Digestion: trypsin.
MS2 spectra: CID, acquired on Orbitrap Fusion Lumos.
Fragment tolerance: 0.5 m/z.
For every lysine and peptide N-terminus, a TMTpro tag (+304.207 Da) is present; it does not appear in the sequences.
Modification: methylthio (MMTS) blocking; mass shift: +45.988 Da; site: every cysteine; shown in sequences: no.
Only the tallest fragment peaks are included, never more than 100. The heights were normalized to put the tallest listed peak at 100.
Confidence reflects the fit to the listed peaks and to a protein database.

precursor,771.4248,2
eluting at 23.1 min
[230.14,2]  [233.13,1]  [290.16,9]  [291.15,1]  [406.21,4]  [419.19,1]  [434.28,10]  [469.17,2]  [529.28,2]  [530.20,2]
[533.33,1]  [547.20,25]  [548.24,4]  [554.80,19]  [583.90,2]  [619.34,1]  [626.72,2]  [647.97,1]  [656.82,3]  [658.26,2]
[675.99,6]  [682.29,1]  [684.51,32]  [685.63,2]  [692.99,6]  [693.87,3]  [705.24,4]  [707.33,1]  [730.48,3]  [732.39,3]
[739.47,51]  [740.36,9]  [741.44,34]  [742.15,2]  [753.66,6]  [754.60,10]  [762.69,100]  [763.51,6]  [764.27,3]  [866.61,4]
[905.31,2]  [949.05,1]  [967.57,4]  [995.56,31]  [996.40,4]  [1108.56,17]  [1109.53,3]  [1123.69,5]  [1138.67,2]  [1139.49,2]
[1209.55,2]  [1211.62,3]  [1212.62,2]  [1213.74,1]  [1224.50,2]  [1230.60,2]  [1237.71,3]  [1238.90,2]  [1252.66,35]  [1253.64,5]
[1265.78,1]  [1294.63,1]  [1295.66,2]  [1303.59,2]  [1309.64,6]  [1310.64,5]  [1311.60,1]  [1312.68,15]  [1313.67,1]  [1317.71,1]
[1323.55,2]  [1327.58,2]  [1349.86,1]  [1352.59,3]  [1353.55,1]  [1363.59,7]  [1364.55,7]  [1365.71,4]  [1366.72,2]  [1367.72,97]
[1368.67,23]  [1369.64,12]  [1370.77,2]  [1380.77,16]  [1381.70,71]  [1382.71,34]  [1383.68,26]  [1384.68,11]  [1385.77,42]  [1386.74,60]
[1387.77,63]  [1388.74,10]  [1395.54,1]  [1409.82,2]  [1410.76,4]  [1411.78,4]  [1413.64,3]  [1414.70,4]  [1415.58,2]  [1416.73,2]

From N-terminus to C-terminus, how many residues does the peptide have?
Its length is 7 residues.

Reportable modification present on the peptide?
No, none.

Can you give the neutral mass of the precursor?
Neutral mass = 2 × (m/z − 1.00728) = 1540.835 Da.

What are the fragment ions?
y2+ 290.16 | y3+ 419.19 | y4+ 547.20 | y6+ 1108.56 | y6++ 554.80 | b1+ 434.28 | b2+ 866.61 | b3+ 995.56 | b4+ 1123.69 | b5+ 1252.66 | b6+ 1367.72 | b6++ 684.51 | y4-H2O+ 529.28 | a1+ 406.21 | a3+ 967.57 | precursor-H2O++ 762.69 | y4+ iso1 548.24 | b3+ iso1 996.40 | y6+ iso1 1109.53 | b5+ iso1 1253.64 | b6+ iso1 1368.67

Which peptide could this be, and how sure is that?
- EKEQEDR: secure, 98%